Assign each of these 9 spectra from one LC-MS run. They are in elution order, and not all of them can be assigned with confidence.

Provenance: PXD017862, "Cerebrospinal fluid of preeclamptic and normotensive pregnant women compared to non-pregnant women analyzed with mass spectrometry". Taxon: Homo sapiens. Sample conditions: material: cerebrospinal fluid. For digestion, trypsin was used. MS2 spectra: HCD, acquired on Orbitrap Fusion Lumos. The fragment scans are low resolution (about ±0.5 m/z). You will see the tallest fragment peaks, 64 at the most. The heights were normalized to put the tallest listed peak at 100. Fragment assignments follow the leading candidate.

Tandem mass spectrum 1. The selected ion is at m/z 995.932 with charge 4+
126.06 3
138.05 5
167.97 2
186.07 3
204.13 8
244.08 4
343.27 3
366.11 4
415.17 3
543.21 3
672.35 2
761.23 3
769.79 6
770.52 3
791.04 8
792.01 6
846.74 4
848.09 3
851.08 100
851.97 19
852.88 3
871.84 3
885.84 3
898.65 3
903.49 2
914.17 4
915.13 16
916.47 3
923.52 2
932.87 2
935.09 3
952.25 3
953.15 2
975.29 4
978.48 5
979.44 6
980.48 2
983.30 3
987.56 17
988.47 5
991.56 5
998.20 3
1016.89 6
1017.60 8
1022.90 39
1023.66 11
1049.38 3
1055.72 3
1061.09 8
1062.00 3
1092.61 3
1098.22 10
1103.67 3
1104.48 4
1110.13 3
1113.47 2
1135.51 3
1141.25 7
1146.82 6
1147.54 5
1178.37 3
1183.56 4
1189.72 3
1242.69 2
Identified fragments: y_9 1141.25; y_27^3 1022.90; y_28^3 1061.09; b_2 244.08; b_8 915.13; a_10 1098.22
ID: DQGNQEQDPNISNGEEEEEKEPGEVGTHNDNQERK as its M+1 isotope, leaning, 70%; or DQGNQEQDPNISN(deam)GEEEEEKEPGEVGTHNDNQERK, doubtful, 5%; or something else, doubtful, 25%
Precursor neutral mass: 3979.699 Da (M+1 peak)

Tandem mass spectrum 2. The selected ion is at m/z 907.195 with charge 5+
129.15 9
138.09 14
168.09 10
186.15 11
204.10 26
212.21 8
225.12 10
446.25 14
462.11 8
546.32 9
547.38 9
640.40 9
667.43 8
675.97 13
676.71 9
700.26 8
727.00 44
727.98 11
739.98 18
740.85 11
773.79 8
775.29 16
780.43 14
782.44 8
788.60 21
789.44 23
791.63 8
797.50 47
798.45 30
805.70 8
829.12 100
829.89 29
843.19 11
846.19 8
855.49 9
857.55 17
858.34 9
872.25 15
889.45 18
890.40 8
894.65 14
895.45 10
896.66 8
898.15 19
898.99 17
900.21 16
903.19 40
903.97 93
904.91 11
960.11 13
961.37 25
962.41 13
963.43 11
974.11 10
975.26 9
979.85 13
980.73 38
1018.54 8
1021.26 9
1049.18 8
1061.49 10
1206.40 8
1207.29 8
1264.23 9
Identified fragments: y_4 546.32; y_6 775.29; y_14^2 791.63; y_15^2 855.49; y_18^2 1049.18; y_21^2 1206.40; y_22^2 1264.23; y_22^3 843.19; y_23^3 872.25; y_26^3 980.73; b_2 225.12; b_10^2 547.38; b_12^2 675.97; b_13^2 739.98; b_14^2 797.50; b_15^2 846.19; b_17^2 960.11; b_9-H2O 961.37; y_13^2 or b_20^3 727.00; b_9-H2O iso1 962.41
ID: HSQGLRDQGNQEQDPN(deam)ISN(deam)GEEEEEKEPGEVGTHNDNQER, doubtful, 35%; or HSQGLRDQGNQEQ(deam)DPNISN(deam)GEEEEEKEPGEVGTHNDNQER, doubtful, 10%; or HSQGLRDQ(deam)GNQEQDPNISN(deam)GEEEEEKEPGEVGTHNDNQER, doubtful, 5%; or HSQGLRDQ(deam)GNQEQDPNISNGEEEEEKEPGEVGTHNDNQER as its M+1 isotope, doubtful, 5%; or something else, tentative, 45%
Precursor neutral mass: 4530.939 Da

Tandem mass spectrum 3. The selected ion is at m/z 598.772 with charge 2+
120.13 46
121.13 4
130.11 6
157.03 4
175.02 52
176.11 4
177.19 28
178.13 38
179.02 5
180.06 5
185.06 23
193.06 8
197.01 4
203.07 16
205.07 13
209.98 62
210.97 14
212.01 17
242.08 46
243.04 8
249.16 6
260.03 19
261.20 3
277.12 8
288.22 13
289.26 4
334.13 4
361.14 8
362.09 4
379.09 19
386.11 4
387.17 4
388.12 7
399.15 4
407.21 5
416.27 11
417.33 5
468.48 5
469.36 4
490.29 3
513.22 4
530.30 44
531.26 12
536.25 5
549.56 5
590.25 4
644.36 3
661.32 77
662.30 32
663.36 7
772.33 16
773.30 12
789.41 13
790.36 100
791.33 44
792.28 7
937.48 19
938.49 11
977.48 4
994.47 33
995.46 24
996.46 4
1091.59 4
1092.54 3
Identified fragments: y_2 288.22; y_3 416.27; y_4 530.30; y_5 661.32; y_6 790.36; y_7 937.48; y_8 994.47; b_2 203.07; b_3 260.03; b_4 407.21; b_5 536.25; y_1-H2O 157.03; y_3-NH3 399.15; y_4-NH3 513.22; y_5-NH3 644.36; y_6-H2O 772.33; y_8-NH3 977.48; b_2-H2O 185.06; b_3-H2O 242.08; a_4 379.09; a_2 or y_1 175.02; imm(F) 120.13; y_4 iso1 531.26; y_5 iso1 662.30; y_6 iso1 791.33; y_7 iso1 938.49; y_8 iso1 995.46
ID: DSGFQ(deam)MNQLR, fairly confident, 90%
Modified residues: deamidation on Q5; Elemental formula: C49H77N15O18S; Calculated mass: 1195.5292 Da; Cleavages seen: 7 of 9; Precursor neutral mass: 1195.529 Da

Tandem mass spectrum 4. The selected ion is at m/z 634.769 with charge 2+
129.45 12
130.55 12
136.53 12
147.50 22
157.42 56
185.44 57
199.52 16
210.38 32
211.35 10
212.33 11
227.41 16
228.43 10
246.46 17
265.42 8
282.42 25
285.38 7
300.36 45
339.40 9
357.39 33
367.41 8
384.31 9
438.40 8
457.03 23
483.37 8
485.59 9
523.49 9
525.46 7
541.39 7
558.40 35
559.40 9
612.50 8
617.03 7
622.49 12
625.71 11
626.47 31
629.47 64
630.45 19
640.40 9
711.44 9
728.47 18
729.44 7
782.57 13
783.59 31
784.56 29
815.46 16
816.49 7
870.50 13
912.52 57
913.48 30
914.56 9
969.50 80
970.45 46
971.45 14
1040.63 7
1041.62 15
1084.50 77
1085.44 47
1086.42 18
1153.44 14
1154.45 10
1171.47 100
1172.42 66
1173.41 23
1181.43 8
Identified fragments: y_4 525.46; y_5 640.40; y_8 912.52; y_8^2 457.03; y_9 969.50; y_9^2 485.59; y_10 1040.63; b_3 300.36; b_4 357.39; b_7 629.47; b_9 815.46; y_5-H2O 622.49; b_3-H2O 282.42; b_4-H2O 339.40; b_7-NH3 612.50; b_7 iso1 630.45; b_9 iso1 816.49; y_8 iso1 913.48; y_9 iso1 970.45
ID: IDAGGNTN(deam)AM(ox)C(cam)K, tentative, 60%; or IDAGGN(deam)TNAM(ox)C(cam)K, doubtful, 25%; or something else, doubtful, 15%
These differ only in where the modification sits.
Precursor neutral mass: 1267.523 Da

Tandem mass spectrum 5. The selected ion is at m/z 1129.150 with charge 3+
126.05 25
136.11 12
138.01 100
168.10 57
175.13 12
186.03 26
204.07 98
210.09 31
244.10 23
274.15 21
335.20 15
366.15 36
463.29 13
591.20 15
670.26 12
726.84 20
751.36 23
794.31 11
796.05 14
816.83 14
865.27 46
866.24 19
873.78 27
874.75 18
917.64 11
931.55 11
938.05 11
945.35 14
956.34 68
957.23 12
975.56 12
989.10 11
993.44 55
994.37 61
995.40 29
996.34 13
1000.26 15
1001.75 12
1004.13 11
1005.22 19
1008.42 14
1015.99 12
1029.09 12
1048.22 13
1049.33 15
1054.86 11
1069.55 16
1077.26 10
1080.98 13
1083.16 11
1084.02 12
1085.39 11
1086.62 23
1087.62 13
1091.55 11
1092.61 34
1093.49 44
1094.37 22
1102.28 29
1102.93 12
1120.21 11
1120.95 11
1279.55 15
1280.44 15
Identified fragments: y_1 175.13; y_2 335.20; y_2^2 168.10; y_3 463.29; y_4 591.20; y_5 751.36; y_6 865.27; y_7 994.37; y_8 1093.49; y_9 1279.55; y_21^2 1280.44; b_9 1069.55; b_14^2 816.83; b_15^2 873.78; b_16^2 917.64; imm(Y) 136.11; y_6 iso1 866.24; y_7 iso1 995.40; y_8 iso1 1094.37
ID: LSSQC(cam)LHQN(deam)GETLYNSGDTWVQ(deam)NC(cam)QQC(cam)R, leaning, 65%; or LSSQC(cam)LHQN(deam)GETLYNSGDTWVQN(deam)C(cam)QQC(cam)R, doubtful, 15%; or LSSQC(cam)LHQ(deam)NGETLYNSGDTWVQ(deam)NC(cam)QQC(cam)R, doubtful, 5%; or something else, doubtful, 15%
These differ only in where the modification sits.
Precursor neutral mass: 3384.428 Da

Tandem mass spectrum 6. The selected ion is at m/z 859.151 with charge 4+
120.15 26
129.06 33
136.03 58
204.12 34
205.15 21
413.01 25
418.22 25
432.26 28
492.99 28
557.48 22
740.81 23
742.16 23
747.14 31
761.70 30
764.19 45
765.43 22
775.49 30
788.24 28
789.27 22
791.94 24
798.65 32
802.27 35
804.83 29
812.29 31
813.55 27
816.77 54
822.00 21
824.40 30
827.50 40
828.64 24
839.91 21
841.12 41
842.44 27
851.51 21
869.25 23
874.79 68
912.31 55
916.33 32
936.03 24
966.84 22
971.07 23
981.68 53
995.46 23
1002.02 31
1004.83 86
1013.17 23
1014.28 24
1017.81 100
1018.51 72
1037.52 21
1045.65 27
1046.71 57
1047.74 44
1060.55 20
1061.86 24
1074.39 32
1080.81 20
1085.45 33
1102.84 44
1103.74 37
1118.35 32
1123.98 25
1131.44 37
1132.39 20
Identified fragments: y_4 418.22; y_7 775.49; y_15^2 816.77; y_18^2 981.68; y_20^2 1102.84; b_7 802.27; b_10 1131.44; y_1-H2O 129.06; y_16-H2O^2 851.51; b_17-H2O^2 936.03; imm(F) 120.15; b_10 iso1 1132.39
ID: HSGFEDELSEVLENQSSQ(deam)AELKEAVEEPSSK, doubtful, 35%; or HSGFEDELSEVLENQ(deam)SSQAELKEAVEEPSSK, doubtful, 20%; or HSGFEDELSEVLEN(deam)QSSQAELKEAVEEPSSK, doubtful, 20%; or something else, doubtful, 25%
These differ only in where the modification sits.
Precursor neutral mass: 3432.575 Da

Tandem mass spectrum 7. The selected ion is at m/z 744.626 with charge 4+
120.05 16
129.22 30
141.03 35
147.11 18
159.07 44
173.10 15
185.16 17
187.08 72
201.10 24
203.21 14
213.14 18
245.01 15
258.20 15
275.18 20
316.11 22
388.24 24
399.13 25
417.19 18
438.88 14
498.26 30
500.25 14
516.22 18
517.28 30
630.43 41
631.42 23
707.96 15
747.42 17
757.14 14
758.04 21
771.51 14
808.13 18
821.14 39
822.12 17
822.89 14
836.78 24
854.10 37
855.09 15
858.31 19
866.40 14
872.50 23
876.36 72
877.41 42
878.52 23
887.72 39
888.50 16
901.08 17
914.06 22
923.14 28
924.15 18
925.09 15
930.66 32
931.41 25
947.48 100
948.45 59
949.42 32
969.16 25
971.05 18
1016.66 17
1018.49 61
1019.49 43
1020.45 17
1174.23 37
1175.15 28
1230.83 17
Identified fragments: y_1 147.11; y_2 275.18; y_3 388.24; y_4 517.28; y_5 630.43; y_7 876.36; y_7^2 438.88; y_8 947.48; y_9 1018.49; y_20^2 1174.23; y_21^2 1230.83; y_21^3 821.14; y_22^3 854.10; y_23^3 887.72; y_24^3 930.66; b_2 187.08; b_3 316.11; b_4 417.19; b_5 516.22; b_15^2 866.40; b_16^2 923.14; y_4-NH3 500.25; b_4-H2O 399.13; b_5-H2O 498.26; b_16-H2O^2 914.06; a_2 159.07; y_7 iso1 877.41; y_8 iso1 948.45; y_9 iso1 1019.49
ID: ADQ(deam)TVLTEDEKKELENLAAMDLELQK, confident, 99%
Modified residues: deamidation on Q3; Elemental formula: C126H211N31O49S; Calculated mass: 2974.4693 Da; Cleavages seen: 15 of 25; Precursor neutral mass: 2974.475 Da

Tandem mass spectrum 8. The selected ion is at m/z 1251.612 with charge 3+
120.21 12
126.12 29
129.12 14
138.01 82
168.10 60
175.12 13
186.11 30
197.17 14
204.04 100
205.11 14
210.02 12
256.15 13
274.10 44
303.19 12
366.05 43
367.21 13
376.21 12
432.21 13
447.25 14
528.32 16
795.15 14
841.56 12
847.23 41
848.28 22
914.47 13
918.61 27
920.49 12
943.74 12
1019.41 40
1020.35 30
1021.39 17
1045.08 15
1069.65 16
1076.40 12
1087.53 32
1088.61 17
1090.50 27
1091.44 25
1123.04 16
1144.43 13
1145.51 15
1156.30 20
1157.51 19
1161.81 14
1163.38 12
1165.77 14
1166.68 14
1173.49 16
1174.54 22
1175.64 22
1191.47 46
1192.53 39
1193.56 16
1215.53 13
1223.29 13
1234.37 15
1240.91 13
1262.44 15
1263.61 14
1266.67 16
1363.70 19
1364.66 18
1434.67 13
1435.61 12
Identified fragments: y_1 175.12; y_3 303.19; y_4 432.21; y_8 847.23; y_10 1019.41; y_11 1090.50; y_12 1191.47; y_13 1262.44; y_14 1363.70; y_15 1434.67; y_25^2 1240.91; b_3 376.21; b_4 447.25; b_10 1087.53; b_11 1174.54; b_18^2 943.74; y_12-H2O 1173.49; y_8 iso1 848.28; y_10 iso1 1020.35; b_10 iso1 1088.61; y_12 iso1 1192.53; y_13 iso1 1263.61; y_14 iso1 1364.66; y_15 iso1 1435.61
ID: VYLALGDQNLSPDVTLEGDAFVATATATASAEQEGAR as its M+1 isotope, doubtful, 30%; or VYLALGDQ(deam)NLSPDVTLEGDAFVATATATASAEQEGAR, doubtful, 25%; or VYLALGDQN(deam)LSPDVTLEGDAFVATATATASAEQEGAR, doubtful, 15%; or something else, doubtful, 30%
Precursor neutral mass: 3751.814 Da (M+1 peak)

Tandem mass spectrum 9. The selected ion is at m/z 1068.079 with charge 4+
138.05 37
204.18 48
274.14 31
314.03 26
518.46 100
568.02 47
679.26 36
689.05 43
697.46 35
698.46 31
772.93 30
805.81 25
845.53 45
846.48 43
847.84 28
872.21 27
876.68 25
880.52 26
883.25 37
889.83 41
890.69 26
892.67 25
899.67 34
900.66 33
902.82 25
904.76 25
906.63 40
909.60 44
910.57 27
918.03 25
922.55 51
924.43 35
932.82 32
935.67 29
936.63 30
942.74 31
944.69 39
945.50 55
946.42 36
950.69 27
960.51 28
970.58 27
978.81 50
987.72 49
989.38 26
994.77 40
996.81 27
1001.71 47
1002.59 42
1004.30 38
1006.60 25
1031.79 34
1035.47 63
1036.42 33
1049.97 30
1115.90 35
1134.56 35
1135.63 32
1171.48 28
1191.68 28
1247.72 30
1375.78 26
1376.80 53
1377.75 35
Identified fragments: y_7 845.53; y_12 1376.80; y_16^2 909.60; y_18^2 1001.71; y_20^2 1115.90; b_6 697.46; b_8 922.55; b_9 1035.47; b_9^2 518.46; b_10^2 568.02; b_11 1247.72; b_16^2 899.67; b_20^2 or b_10 1134.56; y_10-NH3 or y_32^3 1191.68; b_9 iso1 1036.42; y_12 iso1 1377.75
ID: TIHLTMPQLVLQGSYDLQDLLAQAELPAILHTELNLQK as its M+1 isotope, tentative, 60%; or TIHLTMPQLVLQGSYDLQDLLAQAELPAILHTELNLQ(deam)K, doubtful, 10%; or TIHLTMPQLVLQGSYDLQ(deam)DLLAQAELPAILHTELNLQK, doubtful, 5%; or something else, doubtful, 25%
Precursor neutral mass: 4268.287 Da (M+1 peak)